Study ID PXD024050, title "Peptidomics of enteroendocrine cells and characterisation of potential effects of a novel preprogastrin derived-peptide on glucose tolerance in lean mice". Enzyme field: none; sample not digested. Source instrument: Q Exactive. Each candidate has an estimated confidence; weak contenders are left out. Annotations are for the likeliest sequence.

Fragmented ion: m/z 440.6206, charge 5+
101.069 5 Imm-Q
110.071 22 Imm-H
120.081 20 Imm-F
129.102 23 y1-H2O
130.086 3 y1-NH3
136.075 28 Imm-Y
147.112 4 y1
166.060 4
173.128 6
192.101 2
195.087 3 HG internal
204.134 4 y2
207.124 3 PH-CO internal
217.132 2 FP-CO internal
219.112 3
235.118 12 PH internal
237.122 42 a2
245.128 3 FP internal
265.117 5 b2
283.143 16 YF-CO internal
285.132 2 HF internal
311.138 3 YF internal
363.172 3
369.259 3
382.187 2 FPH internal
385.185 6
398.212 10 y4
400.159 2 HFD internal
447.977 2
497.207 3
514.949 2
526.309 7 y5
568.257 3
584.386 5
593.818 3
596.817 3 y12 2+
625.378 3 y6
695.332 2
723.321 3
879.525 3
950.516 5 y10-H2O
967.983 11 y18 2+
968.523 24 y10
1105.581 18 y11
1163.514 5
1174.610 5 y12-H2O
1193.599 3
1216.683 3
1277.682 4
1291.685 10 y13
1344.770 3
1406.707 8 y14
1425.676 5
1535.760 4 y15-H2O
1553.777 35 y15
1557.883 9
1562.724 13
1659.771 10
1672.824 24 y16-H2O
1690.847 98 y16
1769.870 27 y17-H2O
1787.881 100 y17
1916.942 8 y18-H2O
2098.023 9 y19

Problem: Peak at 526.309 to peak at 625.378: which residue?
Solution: The spacing comes out at 99.069. That corresponds to valine (V), residue mass 99.068.

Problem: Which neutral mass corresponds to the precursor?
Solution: From (m/z − 1.00728) × 5 we get 2198.067 Da.

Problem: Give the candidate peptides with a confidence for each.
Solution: TYFPHFDVSHGSAQVKGHGK - 99%

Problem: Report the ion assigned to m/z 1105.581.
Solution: What appears at m/z 1105.581 is y11, namely the last 11 residues (HGSAQVKGHGK), charge 1+.

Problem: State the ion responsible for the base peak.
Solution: The peak at m/z 1787.881 belongs to y17, i.e. the last 17 residues (PHFDVSHGSAQVKGHGK), charge 1+.

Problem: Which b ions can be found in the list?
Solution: b2.